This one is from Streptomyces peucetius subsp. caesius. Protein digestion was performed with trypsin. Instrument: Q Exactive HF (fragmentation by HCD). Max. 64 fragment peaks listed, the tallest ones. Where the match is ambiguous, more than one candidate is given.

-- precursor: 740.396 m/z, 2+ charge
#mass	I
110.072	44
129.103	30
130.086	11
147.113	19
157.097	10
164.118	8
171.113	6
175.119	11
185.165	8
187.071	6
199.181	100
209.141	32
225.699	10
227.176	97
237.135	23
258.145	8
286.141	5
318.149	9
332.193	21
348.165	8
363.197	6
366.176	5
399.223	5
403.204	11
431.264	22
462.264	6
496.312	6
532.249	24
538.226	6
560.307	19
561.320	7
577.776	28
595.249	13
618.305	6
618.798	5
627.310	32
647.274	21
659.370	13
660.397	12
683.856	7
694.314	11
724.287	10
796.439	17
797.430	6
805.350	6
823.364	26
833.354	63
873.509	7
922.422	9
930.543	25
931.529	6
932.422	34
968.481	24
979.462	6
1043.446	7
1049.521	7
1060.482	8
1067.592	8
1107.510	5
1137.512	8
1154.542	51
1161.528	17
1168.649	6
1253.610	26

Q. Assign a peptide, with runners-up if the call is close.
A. LLVGEGDHVEVGQK
Assignment confidence: 99%
Next best: -

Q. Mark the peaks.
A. 199.181 (a_2), 227.176 (b_2), 1154.542 (y_11), 110.072 (imm. H), 627.310 (y_12++), 209.141 (int(HV-CO)), 129.103 (y_1-H2O), 577.776 (y_11++), 1253.610 (y_12), 968.481 (y_9), 237.135 (int(HV)), 431.264 (y_4), 332.193 (y_3), 147.113 (y_1), 560.307 (y_5), 796.439 (y_7), 659.370 (y_6), 130.086 (y_1-NH3), 157.097 (int(VG)), 348.165 (int(HVE-H2O)), 1137.512 (y_11-NH3), 258.145 (y_2-NH3), 1049.521 (b_10), 683.856 (y_13++), 187.071 (int(GE)), 618.305 (y_12-H2O++), 366.176 (int(HVE)), 618.798 (y_12-NH3++), 399.223 (int(LVGE)), 286.141 (int(VGE))
Apparently also in the isolation window: LGM[Oxidation]TQVWDENNR, 2+, precursor 739.84. Ions: 171.113 (b_2), 175.119 (y_1), 318.149 (b_3), 403.204 (y_3), 532.249 (y_4), 647.274 (y_5), 833.354 (y_6), 932.422 (y_7), 1060.482 (y_8), 1161.528 (y_9)